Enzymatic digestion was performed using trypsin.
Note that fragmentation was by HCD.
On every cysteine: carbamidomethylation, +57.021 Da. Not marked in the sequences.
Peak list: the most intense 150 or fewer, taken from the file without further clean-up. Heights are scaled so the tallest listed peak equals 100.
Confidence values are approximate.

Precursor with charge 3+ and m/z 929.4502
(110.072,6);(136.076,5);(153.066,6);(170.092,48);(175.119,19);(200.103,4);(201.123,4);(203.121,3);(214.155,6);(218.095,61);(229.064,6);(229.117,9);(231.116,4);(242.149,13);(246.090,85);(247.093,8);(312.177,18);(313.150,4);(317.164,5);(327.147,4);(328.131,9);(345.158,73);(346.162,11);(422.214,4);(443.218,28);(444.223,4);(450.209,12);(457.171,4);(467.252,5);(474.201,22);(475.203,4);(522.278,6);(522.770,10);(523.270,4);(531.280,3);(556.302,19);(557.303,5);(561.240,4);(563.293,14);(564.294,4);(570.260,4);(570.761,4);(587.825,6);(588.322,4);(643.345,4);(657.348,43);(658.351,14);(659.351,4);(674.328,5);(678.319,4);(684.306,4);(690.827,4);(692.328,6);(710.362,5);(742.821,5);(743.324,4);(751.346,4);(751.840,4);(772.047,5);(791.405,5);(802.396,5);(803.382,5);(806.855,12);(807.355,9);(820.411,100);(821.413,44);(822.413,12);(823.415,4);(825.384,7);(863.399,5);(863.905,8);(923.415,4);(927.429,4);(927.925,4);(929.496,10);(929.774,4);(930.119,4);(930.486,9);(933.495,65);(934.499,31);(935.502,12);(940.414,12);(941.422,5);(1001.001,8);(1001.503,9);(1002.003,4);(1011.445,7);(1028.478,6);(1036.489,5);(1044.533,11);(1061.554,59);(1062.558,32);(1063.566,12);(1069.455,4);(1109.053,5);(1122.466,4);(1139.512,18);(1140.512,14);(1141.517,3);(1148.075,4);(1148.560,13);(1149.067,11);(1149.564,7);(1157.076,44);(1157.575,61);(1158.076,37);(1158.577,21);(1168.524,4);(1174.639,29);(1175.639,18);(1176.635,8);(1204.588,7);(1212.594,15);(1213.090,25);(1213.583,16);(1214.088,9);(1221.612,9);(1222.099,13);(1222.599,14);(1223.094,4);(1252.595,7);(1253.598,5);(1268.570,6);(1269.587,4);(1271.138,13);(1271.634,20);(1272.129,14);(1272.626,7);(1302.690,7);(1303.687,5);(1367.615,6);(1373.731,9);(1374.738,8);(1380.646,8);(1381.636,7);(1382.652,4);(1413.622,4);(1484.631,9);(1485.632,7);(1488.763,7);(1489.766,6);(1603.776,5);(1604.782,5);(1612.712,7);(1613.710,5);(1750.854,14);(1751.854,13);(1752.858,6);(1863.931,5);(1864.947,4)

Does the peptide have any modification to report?
Negative.

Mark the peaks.
110.072 [immonium H]; 136.076 [immonium Y]; 175.119 [y1]; 200.103 [internal-AQ]; 201.123 [internal-VE-CO]; 203.121 [internal-MV-CO]; 214.155 [internal-QL-CO]; 218.095 [a2]; 229.064 [b2-NH3]; 229.117 [internal-VE]; 231.116 [internal-MV]; 242.149 [internal-QL]; 246.090 [b2]; 247.093 [b2 isotope]; 312.177 [y2]; 313.150 [internal-PSQ]; 317.164 [a3]; 327.147 [b3-H2O]; 328.131 [b3-NH3]; 345.158 [b3]; 346.162 [b3 isotope]; 443.218 [y3]; 444.223 [y3 isotope]; 450.209 [internal-PSQH]; 457.171 [b4-NH3]; 467.252 [y7++]; 474.201 [b4]; 475.203 [b4 isotope]; 522.278 [y8-H2O++]; 522.770 [y8-NH3++]; 523.270 [y8-NH3++ isotope]; 531.280 [y8++]; 556.302 [y4]; 557.303 [y4 isotope]; 563.293 [internal-PSQHI]; 564.294 [internal-PSQHI isotope]; 587.825 [y9++]; 588.322 [y9++ isotope]; 643.345 [y10-NH3++]; 657.348 [y5]; 658.351 [y5 isotope]; 659.351 [y5 2nd isotope]; 710.362 [internal-PSQHIF]; 742.821 [b13++]; 743.324 [b13++ isotope]; 802.396 [y13++]; 803.382 [y6-NH3]; 806.855 [b14++]; 807.355 [b14++ isotope]; 820.411 [y6]; 821.413 [y6 isotope]; 822.413 [y6 2nd isotope]; 823.415 [y6 3rd isotope]; 863.399 [b15++]; 863.905 [b15++ isotope]; 923.415 [b8]; 927.429 [b16++]; 927.925 [b16++ isotope]; 933.495 [y7]; 934.499 [y7 isotope]; 935.502 [y7 2nd isotope]; 1001.001 [y16++]; 1001.503 [y16++ isotope]; 1002.003 [y16++ 2nd isotope]; 1036.489 [b9]; 1044.533 [y8-NH3]; 1061.554 [y8]; 1062.558 [y8 isotope]; 1063.566 [y8 2nd isotope]; 1148.075 [y19-H2O++]; 1148.560 [y19-NH3++]; 1149.067 [y19-NH3++ isotope]; 1149.564 [y19-NH3++ 2nd isotope]; 1157.076 [y19++]; 1157.575 [y19++ isotope]; 1158.076 [y19++ 2nd isotope]; 1158.577 [y19++ 3rd isotope]; 1174.639 [y9]; 1175.639 [y9 isotope]; 1176.635 [y9 2nd isotope]; 1212.594 [y20-H2O++]; 1213.090 [y20-NH3++]; 1213.583 [y20-NH3++ isotope]; 1214.088 [y20-NH3++ 2nd isotope]; 1271.138 [y21++]; 1271.634 [y21++ isotope]; 1272.129 [y21++ 2nd isotope]; 1272.626 [y21++ 3rd isotope]; 1302.690 [y10]; 1303.687 [y10 isotope]; 1373.731 [y11]; 1374.738 [y11 isotope]; 1413.622 [b12]; 1484.631 [b13]; 1485.632 [b13 isotope]; 1488.763 [y12]; 1489.766 [y12 isotope]; 1603.776 [y13]; 1604.782 [y13 isotope]; 1612.712 [b14]; 1613.710 [b14 isotope]; 1750.854 [y14]; 1751.854 [y14 isotope]; 1752.858 [y14 2nd isotope]; 1863.931 [y15]; 1864.947 [y15 isotope]

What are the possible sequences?
  NMVEPSQHIFDDAQLQIYTLMHR: almost certain